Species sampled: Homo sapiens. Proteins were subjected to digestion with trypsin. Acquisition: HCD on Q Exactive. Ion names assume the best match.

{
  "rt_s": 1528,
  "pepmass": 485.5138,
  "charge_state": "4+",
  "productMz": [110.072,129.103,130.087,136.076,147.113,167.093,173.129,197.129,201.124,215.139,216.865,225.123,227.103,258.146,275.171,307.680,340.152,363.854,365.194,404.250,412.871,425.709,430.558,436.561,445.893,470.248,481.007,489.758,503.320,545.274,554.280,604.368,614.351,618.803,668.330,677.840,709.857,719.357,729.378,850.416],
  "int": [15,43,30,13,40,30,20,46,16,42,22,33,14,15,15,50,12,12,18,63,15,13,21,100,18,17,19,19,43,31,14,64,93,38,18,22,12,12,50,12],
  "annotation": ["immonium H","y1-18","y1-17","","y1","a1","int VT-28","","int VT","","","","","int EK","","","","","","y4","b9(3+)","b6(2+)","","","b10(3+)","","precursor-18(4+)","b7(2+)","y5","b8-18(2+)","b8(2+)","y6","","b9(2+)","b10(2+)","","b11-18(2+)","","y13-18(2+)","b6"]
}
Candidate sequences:
1. H(cam)LRQEEKEEVTVGSLK, 30%
2. HLRQEE(cam)KEEVTVGSLK, 15%
3. HLRQE(cam)EKEEVTVGSLK, 15%
4. (cam)-HLRQEEKEEVTVGSLK, 10%
5. something else, 30%
The fragments leave the site open.